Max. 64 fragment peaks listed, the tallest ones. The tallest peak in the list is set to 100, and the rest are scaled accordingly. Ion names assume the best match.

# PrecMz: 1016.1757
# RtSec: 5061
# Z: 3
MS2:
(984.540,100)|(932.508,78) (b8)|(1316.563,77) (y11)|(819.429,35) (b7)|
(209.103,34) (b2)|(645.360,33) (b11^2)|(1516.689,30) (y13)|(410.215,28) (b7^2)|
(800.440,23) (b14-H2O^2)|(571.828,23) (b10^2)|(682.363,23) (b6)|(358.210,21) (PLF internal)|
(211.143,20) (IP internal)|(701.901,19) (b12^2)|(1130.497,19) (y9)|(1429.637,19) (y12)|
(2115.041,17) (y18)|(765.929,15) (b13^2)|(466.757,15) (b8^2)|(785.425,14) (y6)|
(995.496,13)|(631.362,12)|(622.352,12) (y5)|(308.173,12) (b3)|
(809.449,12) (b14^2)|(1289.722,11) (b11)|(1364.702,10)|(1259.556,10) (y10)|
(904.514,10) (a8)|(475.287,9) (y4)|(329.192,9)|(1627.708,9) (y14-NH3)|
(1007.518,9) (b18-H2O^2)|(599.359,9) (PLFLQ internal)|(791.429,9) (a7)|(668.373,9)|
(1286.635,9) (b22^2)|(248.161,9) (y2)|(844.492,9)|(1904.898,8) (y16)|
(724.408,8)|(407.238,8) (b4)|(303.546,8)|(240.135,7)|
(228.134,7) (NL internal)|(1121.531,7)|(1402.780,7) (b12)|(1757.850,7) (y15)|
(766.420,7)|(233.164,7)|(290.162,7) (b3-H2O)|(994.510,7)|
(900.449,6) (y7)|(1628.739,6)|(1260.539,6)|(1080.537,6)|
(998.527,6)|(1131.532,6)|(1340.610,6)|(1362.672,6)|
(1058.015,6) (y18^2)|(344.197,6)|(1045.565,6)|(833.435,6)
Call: HAVVFQHIPLFLQSIGEDDDYFNLTK
Confidence: 90%
Calculated monoisotopic mass: 3045.5236 Da
Matched intensity: 73%
Protein's organism: Bos taurus
Residues the ladder does not order: H1-A2, F5-Q6, P9-L10, N23-L24, T25-K26

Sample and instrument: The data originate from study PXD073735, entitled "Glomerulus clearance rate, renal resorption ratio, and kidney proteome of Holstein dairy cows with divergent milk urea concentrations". Sample species: Bos taurus. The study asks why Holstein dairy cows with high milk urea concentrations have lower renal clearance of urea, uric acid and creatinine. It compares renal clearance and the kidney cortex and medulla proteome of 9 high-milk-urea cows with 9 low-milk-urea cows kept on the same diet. Conditions of this sample: strain: German Holstein; material: kidney cortex and medulla; medium: total mixed ration, 15% crude protein. The digestion used trypsin. MS used: Q Exactive HF.